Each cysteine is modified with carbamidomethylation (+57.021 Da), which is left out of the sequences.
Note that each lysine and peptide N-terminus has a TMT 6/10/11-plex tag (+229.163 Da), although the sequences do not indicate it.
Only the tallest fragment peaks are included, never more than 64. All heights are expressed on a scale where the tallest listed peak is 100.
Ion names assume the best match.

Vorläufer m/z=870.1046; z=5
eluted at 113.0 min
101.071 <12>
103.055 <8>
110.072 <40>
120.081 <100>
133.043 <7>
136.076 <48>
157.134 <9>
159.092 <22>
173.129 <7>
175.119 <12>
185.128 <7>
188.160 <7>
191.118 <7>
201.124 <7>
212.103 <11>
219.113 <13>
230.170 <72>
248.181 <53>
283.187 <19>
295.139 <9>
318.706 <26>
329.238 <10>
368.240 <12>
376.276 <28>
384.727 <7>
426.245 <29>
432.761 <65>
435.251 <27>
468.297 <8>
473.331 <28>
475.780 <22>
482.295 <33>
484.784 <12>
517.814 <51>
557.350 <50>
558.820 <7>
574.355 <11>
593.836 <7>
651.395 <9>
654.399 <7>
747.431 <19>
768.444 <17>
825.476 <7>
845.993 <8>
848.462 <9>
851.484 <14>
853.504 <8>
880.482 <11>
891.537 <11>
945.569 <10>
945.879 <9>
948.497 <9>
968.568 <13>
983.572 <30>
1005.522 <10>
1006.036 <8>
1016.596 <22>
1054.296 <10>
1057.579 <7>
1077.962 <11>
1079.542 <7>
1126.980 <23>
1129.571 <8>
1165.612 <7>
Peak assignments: 120.081 (immonium F), 136.076 (immonium Y), 159.092 (immonium W), 230.170 (tag ion), 329.238 (b1), 376.276 (y1), 557.350 (b3), 654.399 (b4), 768.444 (b5), 851.484 (b6-H2O), 853.504 (y13+++), 880.482 (y5), 945.569 (y15+++), 968.568 (b7), 983.572 (y16+++), 1016.596 (y17+++), 1054.296 (y18+++), 1077.962 (y19+++), 1126.980 (y20+++)
Match: VLDPNTVFALVNYISFKGKWEKPFEMK - secure
Modified residues: only the fixed ones
Molecular formula: C193[13C]20H330N39[15N]5O49S
Monoisotopic mass: 4345.4927 Da
Mass error: -1.4 ppm
Cleavages seen: 13 of 26
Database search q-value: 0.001
From protein: Alpha-1-antiproteinase (SERPINA1, P34955)

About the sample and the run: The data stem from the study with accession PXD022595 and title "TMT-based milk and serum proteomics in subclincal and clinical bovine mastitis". The sample was obtained from Bos taurus. The sample: material: serum. Peptides were produced with trypsin as the protease. Acquisition instrument: Q Exactive.